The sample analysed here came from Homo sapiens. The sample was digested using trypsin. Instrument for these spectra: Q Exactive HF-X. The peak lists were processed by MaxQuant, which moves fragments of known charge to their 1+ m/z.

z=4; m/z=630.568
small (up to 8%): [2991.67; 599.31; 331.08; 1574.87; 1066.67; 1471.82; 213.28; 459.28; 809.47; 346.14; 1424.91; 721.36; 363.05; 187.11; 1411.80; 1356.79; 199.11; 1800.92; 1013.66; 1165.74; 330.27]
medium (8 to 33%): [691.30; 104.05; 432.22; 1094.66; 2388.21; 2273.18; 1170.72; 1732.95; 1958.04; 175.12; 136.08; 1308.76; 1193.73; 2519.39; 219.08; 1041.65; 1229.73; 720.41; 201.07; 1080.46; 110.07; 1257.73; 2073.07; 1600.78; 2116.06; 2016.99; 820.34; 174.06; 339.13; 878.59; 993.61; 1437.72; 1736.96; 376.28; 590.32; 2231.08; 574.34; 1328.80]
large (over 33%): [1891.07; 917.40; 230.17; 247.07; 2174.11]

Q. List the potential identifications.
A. MDVTDK[TMT6plex]YK[TMT6plex]YPEGSDQER
Confidence in the match: confident
Other contenders: none

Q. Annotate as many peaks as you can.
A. 917.40 (y8); 230.17 (cleaved tag); 247.07 (b2); 2174.11 (y14); 691.30 (y6); 104.05 (immonium M); 432.22 (y3); 2388.21 (y16); 2273.18 (y15); 1958.04 (y12); 175.12 (y1); 136.08 (immonium Y); 219.08 (a2); 1041.65 (int K[TMT6plex]YK[TMT6plex]Y); 720.41 (b8²⁺); 1080.46 (y9); 2073.07 (y13); 1600.78 (y11); 820.34 (y7); 878.59 (int K[TMT6plex]YK[TMT6plex]); 993.61 (int DK[TMT6plex]YK[TMT6plex]); 1437.72 (y10); 574.34 (int TDK[TMT6plex]); 346.14 (b3)

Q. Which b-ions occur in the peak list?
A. b2, b3 and b8.

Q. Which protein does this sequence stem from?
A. Protein-glutamine gamma-glutamyltransferase E (TGM3, Q08188), residues 434 to 450.

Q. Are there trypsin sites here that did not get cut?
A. 2 found, after K6 and K8.

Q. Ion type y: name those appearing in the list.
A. y1, y3, y6, y7, y8, y9, y10, y11, y12, y13, y14, y15 and y16.